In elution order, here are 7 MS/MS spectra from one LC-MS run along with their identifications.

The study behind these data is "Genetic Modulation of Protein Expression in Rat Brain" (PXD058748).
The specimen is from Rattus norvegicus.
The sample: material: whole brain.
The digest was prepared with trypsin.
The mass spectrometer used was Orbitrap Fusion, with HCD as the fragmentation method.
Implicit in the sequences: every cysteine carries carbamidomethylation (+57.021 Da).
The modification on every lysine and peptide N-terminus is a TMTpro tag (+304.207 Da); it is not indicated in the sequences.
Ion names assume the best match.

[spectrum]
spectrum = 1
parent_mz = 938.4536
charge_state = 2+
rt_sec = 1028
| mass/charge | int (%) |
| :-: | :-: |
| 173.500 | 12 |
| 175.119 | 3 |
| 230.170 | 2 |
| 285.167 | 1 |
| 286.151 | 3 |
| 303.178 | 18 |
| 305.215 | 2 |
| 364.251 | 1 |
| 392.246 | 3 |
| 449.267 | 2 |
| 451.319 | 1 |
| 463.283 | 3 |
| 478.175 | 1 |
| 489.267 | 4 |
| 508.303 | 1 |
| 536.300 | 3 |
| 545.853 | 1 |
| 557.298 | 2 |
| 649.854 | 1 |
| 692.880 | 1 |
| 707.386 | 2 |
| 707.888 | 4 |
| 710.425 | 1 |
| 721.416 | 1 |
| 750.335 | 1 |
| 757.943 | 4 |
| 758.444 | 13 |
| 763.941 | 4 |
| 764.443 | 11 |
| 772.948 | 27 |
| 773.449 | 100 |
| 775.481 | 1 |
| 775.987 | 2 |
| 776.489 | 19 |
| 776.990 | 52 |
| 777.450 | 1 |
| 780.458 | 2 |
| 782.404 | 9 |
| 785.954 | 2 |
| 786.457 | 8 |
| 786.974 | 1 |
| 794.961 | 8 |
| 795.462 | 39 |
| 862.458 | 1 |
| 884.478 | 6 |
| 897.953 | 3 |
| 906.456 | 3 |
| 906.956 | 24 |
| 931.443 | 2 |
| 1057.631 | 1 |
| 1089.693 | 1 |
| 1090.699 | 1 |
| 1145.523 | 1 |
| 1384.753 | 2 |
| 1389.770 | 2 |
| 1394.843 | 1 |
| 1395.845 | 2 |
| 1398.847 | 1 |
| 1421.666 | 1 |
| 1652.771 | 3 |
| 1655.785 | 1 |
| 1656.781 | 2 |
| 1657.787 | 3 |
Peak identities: y1 +R 175.119, y2 +Q 303.178, y7 750.335, b1 +S 392.246, b2 +G 449.267, b3 +S 536.300, y2-18 285.167, y2-17 286.151, b7-64 862.458, a1 364.251, a3 508.303, precursor-64^2+ 906.456, tag ion 305.215
Rank 1: SGSGM[Oxidation]SVISSSSADQR - strong
Mods: oxidation on M5
Theoretical neutral mass: 1874.8965 Da
Error: -2.0 ppm
Bond coverage: 6 of 15
Taxon: Rattus norvegicus

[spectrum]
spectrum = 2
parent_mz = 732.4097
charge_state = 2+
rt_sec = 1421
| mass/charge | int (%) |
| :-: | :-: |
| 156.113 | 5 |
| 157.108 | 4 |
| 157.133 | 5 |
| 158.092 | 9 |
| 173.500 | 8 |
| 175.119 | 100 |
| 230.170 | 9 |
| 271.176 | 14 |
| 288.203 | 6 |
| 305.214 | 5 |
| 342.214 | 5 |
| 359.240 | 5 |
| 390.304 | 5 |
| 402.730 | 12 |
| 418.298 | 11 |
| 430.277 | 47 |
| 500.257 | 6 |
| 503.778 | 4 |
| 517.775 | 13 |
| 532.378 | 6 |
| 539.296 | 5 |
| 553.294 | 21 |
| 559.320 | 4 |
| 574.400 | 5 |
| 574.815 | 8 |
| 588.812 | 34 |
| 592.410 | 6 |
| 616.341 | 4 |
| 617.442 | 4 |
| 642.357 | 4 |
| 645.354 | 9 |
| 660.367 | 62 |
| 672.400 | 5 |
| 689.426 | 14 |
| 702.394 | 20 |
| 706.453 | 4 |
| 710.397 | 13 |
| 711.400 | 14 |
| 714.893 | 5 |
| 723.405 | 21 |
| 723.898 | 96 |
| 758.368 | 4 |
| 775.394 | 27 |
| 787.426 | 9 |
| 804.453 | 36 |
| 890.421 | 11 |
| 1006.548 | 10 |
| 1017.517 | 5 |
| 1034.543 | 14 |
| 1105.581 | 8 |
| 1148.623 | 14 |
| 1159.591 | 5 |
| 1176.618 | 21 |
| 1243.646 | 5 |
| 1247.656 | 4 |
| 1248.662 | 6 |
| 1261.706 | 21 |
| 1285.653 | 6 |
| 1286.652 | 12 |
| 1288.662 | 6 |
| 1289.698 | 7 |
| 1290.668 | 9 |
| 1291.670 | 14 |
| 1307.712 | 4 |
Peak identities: y1 +R 175.119, y2 +I 288.203, y3 +A 359.240, y4 +A 430.277, y5 +E 559.320, y6 +T 660.367, y7 +D 775.394, y8 +D 890.421, b1 +L 418.298, b2 +R 574.400, b3 +D 689.426, b4 +D 804.453, b6 +TE 1034.543, b6^2+ 517.775, b7 +A 1105.581, b7^2+ 553.294, b8 +A 1176.618, b8^2+ 588.812, b9 +I 1289.698, b9^2+ 645.354, y1-18 157.108, y1-17 158.092, y2-17 271.176, y3-17 342.214, y6-18 642.357, y7-17 758.368, b3-17 672.400, b4-17 787.426, b6-17 1017.517, b8-17 1159.591, a1 390.304, a6 1006.548, a8 1148.623, a9 1261.706, precursor-18^2+ 723.405, precursor-17^2+ 723.898, tag ion 305.214
Rank 1: LRDDTEAAIR - very strong
Mods: only the fixed ones
Theoretical neutral mass: 1462.8064 Da
Error: -1.1 ppm
Bond coverage: 9 of 9
Taxon: Rattus norvegicus

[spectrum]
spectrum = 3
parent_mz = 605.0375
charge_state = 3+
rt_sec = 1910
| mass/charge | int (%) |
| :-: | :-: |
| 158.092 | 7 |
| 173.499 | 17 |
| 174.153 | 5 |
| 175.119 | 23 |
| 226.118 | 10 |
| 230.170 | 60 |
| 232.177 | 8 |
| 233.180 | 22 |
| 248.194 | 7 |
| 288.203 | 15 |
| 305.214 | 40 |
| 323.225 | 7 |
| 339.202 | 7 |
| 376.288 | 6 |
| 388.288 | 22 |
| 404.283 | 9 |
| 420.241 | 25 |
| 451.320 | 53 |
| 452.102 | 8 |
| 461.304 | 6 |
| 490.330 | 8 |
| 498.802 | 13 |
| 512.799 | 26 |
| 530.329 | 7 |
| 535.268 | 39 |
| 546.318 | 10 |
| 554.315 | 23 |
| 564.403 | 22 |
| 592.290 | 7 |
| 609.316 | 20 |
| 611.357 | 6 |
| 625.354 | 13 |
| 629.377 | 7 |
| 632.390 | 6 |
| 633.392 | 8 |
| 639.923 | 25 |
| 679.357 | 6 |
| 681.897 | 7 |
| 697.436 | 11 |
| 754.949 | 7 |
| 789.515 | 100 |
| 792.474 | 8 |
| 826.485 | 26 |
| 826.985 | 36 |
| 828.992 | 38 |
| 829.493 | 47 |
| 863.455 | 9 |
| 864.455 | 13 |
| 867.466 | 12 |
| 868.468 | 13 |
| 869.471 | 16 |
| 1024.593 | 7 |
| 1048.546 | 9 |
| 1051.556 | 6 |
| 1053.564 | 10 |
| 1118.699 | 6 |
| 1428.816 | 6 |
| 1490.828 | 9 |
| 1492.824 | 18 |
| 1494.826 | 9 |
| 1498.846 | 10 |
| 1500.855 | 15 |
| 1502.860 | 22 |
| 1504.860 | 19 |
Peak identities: y1 +K 451.320, y2 +L 564.403, y4 +PQ 789.515, y6^2+ +GK 639.923, y7^2+ +D 697.436, b1 +D 420.241, b2 +D 535.268, b3 +G 592.290, b4 +K 1024.593, b4^2+ 512.799, b6^2+ +PQ 625.354, b7^2+ +L 681.897, internal PQL 339.202, tag ion 305.214
Rank 1: DDGKPQLK - very strong
Mods: only the fixed ones
Theoretical neutral mass: 1812.0927 Da
Error: -1.1 ppm
Bond coverage: 6 of 7
Taxon: Rattus norvegicus

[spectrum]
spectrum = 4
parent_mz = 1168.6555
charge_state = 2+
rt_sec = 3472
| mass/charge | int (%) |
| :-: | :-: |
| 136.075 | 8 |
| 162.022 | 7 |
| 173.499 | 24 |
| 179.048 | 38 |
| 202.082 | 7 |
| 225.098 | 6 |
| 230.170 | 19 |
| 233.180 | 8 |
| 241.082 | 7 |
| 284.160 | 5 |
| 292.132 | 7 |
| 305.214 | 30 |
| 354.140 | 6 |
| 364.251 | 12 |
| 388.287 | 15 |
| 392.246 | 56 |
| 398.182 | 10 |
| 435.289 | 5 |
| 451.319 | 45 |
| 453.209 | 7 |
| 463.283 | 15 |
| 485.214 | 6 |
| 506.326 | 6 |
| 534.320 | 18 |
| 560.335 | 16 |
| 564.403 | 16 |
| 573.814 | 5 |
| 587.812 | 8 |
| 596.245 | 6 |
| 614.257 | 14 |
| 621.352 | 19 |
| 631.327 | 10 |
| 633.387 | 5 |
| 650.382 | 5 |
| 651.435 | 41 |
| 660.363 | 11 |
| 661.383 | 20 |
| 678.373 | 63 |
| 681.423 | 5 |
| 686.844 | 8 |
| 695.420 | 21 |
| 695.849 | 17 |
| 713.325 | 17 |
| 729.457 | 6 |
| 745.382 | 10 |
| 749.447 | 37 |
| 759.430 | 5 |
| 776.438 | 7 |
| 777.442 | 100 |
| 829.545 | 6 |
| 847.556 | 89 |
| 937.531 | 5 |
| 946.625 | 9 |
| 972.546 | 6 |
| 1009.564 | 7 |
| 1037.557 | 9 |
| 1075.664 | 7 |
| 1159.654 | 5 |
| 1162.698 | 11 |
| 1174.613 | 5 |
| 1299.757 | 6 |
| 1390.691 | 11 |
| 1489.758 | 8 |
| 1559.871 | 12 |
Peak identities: y1 +K 451.319, y2 +L 564.403, y3 +S 651.435, y5 +PV 847.556, y6 +V 946.625, y7 +E 1075.664, y8 +S 1162.698, y9 +H 1299.757, y9^2+ 650.382, y11 +PY 1559.871, b1 +S 392.246, b2 +A 463.283, b3 +A 534.320, b4 +S 621.352, b5 +G 678.373, b6 +V 777.442, b8 +PY 1037.557, b9 +H 1174.613, b9^2+ 587.812, b10^2+ +S 631.327, b11 +E 1390.691, b11^2+ 695.849, b12 +V 1489.758, b12^2+ 745.382, y5-18 829.545, b5-18 660.363, b6-18 759.430, b11-18^2+ 686.844, a1 364.251, a2 435.289, a3 506.326, a6 749.447, a8 1009.564, precursor-18^2+ 1159.654, internal HS 225.098, internal PVS 284.160, internal HSE 354.140, internal PYH 398.182, internal HSEV 453.209, internal PYHS 485.214, internal PYHSE 614.257, internal PYHSEV 713.325, imm(Y) 136.075, tag ion 305.214
Rank 1: SAASGVPYHSEVPVSLK - very strong
Mods: only the fixed ones
Theoretical neutral mass: 2335.3033 Da
Error: -2.9 ppm
Bond coverage: 14 of 16
Taxon: Rattus norvegicus

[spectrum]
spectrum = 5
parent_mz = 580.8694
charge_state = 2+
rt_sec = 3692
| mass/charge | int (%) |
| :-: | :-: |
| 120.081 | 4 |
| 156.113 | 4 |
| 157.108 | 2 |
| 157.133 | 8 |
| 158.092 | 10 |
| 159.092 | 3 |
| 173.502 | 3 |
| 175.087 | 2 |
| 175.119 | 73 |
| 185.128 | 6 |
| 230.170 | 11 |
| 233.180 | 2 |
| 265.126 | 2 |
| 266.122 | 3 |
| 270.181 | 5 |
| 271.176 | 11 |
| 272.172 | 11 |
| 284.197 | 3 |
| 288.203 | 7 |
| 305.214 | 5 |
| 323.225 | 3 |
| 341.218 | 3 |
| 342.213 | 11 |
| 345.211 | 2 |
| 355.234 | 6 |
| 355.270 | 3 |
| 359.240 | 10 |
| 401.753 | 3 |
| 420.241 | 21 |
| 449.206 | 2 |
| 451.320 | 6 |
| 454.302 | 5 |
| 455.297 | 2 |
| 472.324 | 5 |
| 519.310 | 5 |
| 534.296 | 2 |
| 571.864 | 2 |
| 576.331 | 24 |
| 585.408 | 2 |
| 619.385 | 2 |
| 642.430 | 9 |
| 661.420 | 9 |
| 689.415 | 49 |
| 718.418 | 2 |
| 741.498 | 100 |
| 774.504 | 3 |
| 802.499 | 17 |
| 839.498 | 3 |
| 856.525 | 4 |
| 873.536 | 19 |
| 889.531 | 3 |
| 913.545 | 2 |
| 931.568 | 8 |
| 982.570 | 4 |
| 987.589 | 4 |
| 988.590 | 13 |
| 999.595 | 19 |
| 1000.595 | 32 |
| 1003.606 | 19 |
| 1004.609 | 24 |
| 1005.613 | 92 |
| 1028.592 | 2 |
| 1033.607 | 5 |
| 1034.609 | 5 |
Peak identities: y1 +R 175.119, y2 +L 288.203, y3 +A 359.240, y4 +I 472.324, y5 +L 585.408, b3 +EAA 576.331, b4 +L 689.415, b5 +I 802.499, b6 +A 873.536, y1-18 157.108, y1-17 158.092, y2-17 271.176, y3-17 342.213, y4-17 455.297, a4 661.420, a5 774.504, precursor-18^2+ 571.864, tag ion 305.214
Rank 1: EAALIALR - strong
Mods: only the fixed ones
Theoretical neutral mass: 1159.7249 Da
Error: -0.6 ppm
Bond coverage: 5 of 7

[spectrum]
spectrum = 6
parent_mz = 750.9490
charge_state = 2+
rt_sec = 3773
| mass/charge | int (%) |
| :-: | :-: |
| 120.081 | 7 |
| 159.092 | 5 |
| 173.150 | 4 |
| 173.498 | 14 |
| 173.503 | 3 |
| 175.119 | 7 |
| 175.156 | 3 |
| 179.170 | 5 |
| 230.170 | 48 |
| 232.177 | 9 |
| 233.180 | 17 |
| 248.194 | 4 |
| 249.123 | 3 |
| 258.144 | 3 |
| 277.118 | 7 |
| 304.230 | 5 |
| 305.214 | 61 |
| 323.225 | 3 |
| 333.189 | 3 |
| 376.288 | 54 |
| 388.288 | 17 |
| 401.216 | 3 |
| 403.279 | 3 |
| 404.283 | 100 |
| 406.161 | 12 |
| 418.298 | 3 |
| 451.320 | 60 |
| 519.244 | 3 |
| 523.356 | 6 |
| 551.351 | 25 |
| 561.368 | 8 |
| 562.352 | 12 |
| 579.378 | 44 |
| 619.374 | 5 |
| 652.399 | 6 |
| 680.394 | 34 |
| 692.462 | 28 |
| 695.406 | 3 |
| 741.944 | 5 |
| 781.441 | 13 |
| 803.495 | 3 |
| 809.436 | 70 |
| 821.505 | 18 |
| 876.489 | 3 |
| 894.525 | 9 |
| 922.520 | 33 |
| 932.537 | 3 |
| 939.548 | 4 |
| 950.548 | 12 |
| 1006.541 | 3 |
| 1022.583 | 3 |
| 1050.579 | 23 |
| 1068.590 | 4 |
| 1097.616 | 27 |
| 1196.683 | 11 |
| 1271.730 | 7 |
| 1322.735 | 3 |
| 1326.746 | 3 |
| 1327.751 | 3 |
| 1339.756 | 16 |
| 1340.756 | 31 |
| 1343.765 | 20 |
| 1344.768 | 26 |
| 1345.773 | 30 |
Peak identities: y1 +K 451.320, y2 +Q 579.378, y3 +I 692.462, y4 +E 821.505, y5 +E 950.548, y6 +F 1097.616, b1 +V 404.283, b2 +F 551.351, b3 +E 680.394, b4 +E 809.436, b5 +I 922.520, b6 +Q 1050.579, y2-18 561.368, y2-17 562.352, y4-18 803.495, y5-18 932.537, a1 376.288, a2 523.356, a3 652.399, a4 781.441, a5 894.525, a6 1022.583, precursor-18^2+ 741.944, internal FE-28 249.123, internal FE 277.118, internal FEE 406.161, internal FEEI 519.244, imm(F) 120.081, tag ion 305.214
Rank 1: VFEEIQK - very strong
Mods: only the fixed ones
Theoretical neutral mass: 1499.8845 Da
Error: -0.7 ppm
Bond coverage: 6 of 6
Taxon: Rattus norvegicus

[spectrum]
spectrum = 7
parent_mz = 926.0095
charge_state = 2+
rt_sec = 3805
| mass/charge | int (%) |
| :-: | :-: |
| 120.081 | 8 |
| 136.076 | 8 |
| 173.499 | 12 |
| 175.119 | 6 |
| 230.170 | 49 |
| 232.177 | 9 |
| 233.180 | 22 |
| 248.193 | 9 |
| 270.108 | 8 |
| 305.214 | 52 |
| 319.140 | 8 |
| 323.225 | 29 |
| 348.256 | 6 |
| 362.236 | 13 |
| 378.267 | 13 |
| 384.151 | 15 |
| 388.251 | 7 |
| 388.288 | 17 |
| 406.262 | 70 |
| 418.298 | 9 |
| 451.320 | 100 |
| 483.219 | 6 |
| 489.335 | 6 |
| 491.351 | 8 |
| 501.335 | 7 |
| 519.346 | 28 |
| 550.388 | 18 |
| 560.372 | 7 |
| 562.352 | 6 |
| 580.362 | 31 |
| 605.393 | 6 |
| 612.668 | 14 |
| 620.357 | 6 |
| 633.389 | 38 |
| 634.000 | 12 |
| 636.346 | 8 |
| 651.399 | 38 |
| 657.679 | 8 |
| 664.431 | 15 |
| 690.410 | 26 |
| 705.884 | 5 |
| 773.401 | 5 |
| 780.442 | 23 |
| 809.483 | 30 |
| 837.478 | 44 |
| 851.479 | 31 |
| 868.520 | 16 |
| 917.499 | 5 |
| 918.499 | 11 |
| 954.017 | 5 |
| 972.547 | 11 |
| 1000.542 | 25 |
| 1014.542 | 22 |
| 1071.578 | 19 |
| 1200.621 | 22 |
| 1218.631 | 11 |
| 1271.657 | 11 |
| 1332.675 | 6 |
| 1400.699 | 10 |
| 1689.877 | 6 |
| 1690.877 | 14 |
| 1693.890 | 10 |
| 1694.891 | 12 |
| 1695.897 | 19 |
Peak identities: y1 +K 451.320, y2 +E 580.362, y3 +A 651.399, y4 +E 780.442, y5 +A 851.479, y6 +Y 1014.542, y8 +GF 1218.631, y9 +N 1332.675, b1 +T 406.262, b2 +L 519.346, b3 +N 633.389, b4 +G 690.410, b5 +F 837.478, b6 +Y 1000.542, b7 +A 1071.578, b8 +E 1200.621, b9 +A 1271.657, b10 +E 1400.699, y2-18 562.352, b2-18 501.335, a1 378.267, a2 491.351, a3 605.393, a5 809.483, a6 972.547, precursor-17^2+ 917.499, internal NGF 319.140, imm(F) 120.081, imm(Y) 136.076, tag ion 305.214
Rank 1: TLNGFYAEAEK - very strong
Mods: only the fixed ones
Theoretical neutral mass: 1850.0071 Da
Error: -1.4 ppm
Bond coverage: 10 of 10
Taxon: Rattus norvegicus